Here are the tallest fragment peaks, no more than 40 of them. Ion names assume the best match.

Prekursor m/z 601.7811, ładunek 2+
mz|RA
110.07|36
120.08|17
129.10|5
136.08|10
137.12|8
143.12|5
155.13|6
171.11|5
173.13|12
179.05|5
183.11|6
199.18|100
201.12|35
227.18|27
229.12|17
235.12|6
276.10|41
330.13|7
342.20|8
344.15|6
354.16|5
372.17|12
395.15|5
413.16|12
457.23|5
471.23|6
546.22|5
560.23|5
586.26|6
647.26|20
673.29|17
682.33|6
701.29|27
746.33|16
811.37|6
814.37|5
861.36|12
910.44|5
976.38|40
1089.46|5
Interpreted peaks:
| m/z | ion |
|---|---|
| 110.07 | Imm-H |
| 120.08 | Imm-F |
| 179.05 | y_1 |
| 199.18 | a_2 |
| 201.12 | int LD-CO |
| 227.18 | b_2 |
| 229.12 | int LD |
| 235.12 | int HP |
| 276.10 | y_2 |
| 330.13 | int DDV |
| 342.20 | b_3 |
| 344.15 | int LDD |
| 354.16 | int SFH-H2O |
| 372.17 | int SFH |
| 395.15 | y_3-H2O |
| 413.16 | y_3 |
| 457.23 | b_4 |
| 471.23 | int VSFH |
| 560.23 | y_4 |
| 647.26 | y_5 |
| 746.33 | y_6 |
| 861.36 | y_7 |
| 976.38 | y_8 |
| 1089.46 | y_9 |
Suggested sequence: LLDDVSFHPC(cam) 99%
PTMs: carbamidomethylation on C10 | Theoretical neutral mass: 1201.5438 Da | Precursor error: +3.2 ppm | Observed mass: 1201.548 Da | Order not fixed by the main ion series: none

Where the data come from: Derived from Homo sapiens. The sample: material: formalin-fixed paraffin-embedded tumor tissue; clinical group: diffuse large B-cell lymphoma; mixed: patient tumor and super-SILAC cell line standard; extract: tryptic peptides, strong anion exchange fractionation. Fragmented using HCD.